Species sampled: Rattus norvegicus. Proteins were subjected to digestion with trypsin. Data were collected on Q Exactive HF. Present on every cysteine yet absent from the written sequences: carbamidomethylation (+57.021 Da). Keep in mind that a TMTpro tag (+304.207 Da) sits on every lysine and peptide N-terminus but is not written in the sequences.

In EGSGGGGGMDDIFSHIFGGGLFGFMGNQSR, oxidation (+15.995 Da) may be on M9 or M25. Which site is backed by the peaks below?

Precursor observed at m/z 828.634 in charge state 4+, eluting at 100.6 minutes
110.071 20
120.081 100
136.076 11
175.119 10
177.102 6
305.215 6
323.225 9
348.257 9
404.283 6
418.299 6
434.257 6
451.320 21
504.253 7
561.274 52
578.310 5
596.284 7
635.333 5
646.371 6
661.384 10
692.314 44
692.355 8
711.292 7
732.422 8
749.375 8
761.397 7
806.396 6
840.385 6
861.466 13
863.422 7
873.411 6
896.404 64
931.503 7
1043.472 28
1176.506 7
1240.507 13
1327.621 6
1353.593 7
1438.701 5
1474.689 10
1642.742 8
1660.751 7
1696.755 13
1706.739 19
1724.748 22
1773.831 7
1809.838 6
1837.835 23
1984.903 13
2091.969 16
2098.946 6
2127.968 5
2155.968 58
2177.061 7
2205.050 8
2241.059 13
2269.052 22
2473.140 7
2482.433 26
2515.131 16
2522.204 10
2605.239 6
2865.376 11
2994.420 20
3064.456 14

y(6) at 692.314, y(8) at 896.404 and b(20) at 2155.968 can be matched with the modification on M9, but not with it on M25. With the modification at M9, the peptide reads EGSGGGGGM(ox)DDIFSHIFGGGLFGFMGNQSR.

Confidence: 99%
Interpreted peaks:
110.071: imm(H)
120.081: imm(F)
175.119: y(1)
305.215: tag ion
434.257: b(1)
504.253: y(4)
561.274: y(5)
578.310: b(3)
635.333: b(4)
692.314: y(6)
692.355: b(5)
749.375: b(6)
806.396: b(7)
863.422: b(8)
896.404: y(8)
1043.472: y(9)
1176.506: b(11)-CH4SO
1240.507: b(11)
1327.621: y(13)
1353.593: b(12)
1474.689: y(14)
1660.751: b(15)-CH4SO
1696.755: a(15)
1706.739: b(15)-H2O
1724.748: b(15)
1773.831: b(16)-CH4SO
1809.838: a(16)
1837.835: b(16)
1984.903: b(17)
2091.969: b(20)-CH4SO
2098.946: b(19)
2127.968: a(20)
2155.968: b(20)
2205.050: b(21)-CH4SO
2241.059: a(21)
2269.052: b(21)
2473.140: b(23)